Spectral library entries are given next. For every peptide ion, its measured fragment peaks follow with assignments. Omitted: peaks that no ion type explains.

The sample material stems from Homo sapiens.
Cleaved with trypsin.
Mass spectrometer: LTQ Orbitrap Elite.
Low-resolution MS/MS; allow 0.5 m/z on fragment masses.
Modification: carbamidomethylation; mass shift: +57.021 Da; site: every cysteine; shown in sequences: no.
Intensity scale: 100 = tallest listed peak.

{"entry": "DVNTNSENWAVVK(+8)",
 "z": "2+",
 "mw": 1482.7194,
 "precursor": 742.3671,
 "peaks": [[253.99,14,"y2"],[329.19,4,"b3"],[353.14,9,"y3"],[354.18,3,"y3 isotope"],[412.03,5,"b4-H2O"],[424.21,18,"y4"],[430.14,11,"b4"],[526.23,7,"b5-H2O"],[544.13,7,"b5"],[635.54,75,"y11^2+"],[733.57,100,"parent-H2O^2+"],[853.50,18,"y7"],[854.40,7,"y7 isotope"],[940.48,31,"y8"],[941.51,24,"y8 isotope"],[1036.57,3,"y9-H2O"],[1037.48,9,"y9-NH3"],[1038.48,3,"y9-NH3 isotope"],[1043.38,4,"b9-NH3"],[1054.56,31,"y9"],[1055.54,15,"y9 isotope"],[1060.48,7,"b9"],[1061.58,5,"b9 isotope"],[1113.53,3,"b10-H2O"],[1131.41,5,"b10"],[1138.53,6,"y10-NH3"],[1139.63,5,"y10-NH3 isotope"],[1155.62,15,"y10"],[1156.57,7,"y10 isotope"],[1212.45,4,"b11-H2O"],[1213.51,18,"b11-NH3"],[1214.65,5,"b11-NH3 isotope"],[1230.51,18,"b11"],[1231.48,10,"b11 isotope"],[1252.62,4,"y11-NH3"],[1269.80,5,"y11"],[1311.53,6,"b12-H2O"],[1312.57,12,"b12-NH3"],[1313.74,7,"b12-NH3 isotope"],[1329.58,10,"b12"]]}
Certainty: confident

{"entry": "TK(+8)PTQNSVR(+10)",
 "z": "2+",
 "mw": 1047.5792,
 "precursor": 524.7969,
 "peaks": [[220.14,5,"b2-H2O"],[238.02,14,"b2"],[406.20,28,"y7^2+"],[516.02,23,"parent-H2O^2+"],[714.58,2,"y6"],[811.49,100,"y7"],[812.47,35,"y7 isotope"]]}
Certainty: confident

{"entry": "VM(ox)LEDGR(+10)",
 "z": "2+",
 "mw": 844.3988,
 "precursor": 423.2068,
 "peaks": [[185.07,3,"y1"],[229.06,3,"b2-H2O"],[242.14,11,"y2"],[247.05,11,"b2"],[373.66,10,"y6^2+"],[413.82,100,"parent-H2O^2+"],[471.24,8,"b4-H2O"],[486.22,7,"y4"],[599.32,38,"y5"],[604.26,7,"b5"],[746.38,3,"y6"]]}
Certainty: confident